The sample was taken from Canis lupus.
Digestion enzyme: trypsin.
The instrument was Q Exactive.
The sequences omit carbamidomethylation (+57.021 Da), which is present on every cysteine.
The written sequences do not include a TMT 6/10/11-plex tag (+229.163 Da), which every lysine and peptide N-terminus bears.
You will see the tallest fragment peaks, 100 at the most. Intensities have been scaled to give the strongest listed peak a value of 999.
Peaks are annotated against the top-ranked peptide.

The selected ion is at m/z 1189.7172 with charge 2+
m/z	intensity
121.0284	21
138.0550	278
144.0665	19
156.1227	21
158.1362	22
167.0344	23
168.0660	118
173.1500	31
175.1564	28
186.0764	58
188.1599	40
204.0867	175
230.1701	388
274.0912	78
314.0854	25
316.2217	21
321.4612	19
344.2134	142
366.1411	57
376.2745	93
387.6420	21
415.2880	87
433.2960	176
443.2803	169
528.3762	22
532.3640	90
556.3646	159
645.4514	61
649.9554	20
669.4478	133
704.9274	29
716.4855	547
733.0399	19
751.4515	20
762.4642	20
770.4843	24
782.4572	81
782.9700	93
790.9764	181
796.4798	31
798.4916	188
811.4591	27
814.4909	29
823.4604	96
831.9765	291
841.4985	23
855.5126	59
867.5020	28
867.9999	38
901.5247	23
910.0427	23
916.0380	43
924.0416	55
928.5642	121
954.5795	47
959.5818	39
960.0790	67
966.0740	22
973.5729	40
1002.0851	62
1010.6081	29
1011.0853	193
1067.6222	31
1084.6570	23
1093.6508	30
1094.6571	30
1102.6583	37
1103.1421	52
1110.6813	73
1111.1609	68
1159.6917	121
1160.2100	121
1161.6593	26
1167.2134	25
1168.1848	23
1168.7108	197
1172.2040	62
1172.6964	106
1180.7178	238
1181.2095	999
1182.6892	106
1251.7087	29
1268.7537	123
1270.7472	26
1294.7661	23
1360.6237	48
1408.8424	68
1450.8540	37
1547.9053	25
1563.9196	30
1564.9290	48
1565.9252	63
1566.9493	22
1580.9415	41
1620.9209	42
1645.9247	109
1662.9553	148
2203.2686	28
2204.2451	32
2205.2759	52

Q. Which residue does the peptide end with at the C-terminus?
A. Residue: lysine (K).

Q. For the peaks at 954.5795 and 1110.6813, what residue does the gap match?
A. The match is arginine (R): gap 156.1018, residue mass 156.1011.

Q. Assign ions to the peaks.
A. [(1181.2095, "parent-NH3++"), (716.4855, "y_5"), (230.1701, "tag ion"), (831.9765, "b_13++"), (1180.7178, "parent-H2O++"), (798.4916, "b_5"), (790.9764, "y_13++"), (433.2960, "y_2"), (443.2803, "b_2"), (556.3646, "b_3"), (1662.9553, "b_13"), (344.2134, "b_1"), (669.4478, "b_4"), (1268.7537, "y_10"), (928.5642, "y_7"), (1645.9247, "b_13-NH3"), (823.4604, "b_13-NH3++"), (376.2745, "y_1"), (532.3640, "y_3"), (415.2880, "a_2"), (782.4572, "y_13-NH3++"), (1110.6813, "b_8"), (960.0790, "y_16-H2O++ iso1"), (1565.9252, "y_13-NH3 iso2"), (1002.0851, "b_17++"), (645.4514, "y_4"), (855.5126, "b_6"), (924.0416, "b_15++"), (1564.9290, "y_13-NH3 iso1"), (954.5795, "b_7"), (1580.9415, "y_13"), (973.5729, "b_16++"), (959.5818, "y_16-H2O++"), (867.9999, "b_14++ iso1"), (1450.8540, "b_11"), (1563.9196, "y_13-NH3"), (1094.6571, "b_8-NH3 iso1"), (1093.6508, "b_8-NH3"), (814.4909, "y_6-NH3"), (867.5020, "b_14++"), (1294.7661, "b_10"), (1084.6570, "y_8"), (316.2217, "a_1"), (762.4642, "y_12++")]

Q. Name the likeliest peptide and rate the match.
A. NVLLEGVRPSRPDALVGK
Confidence: 0.99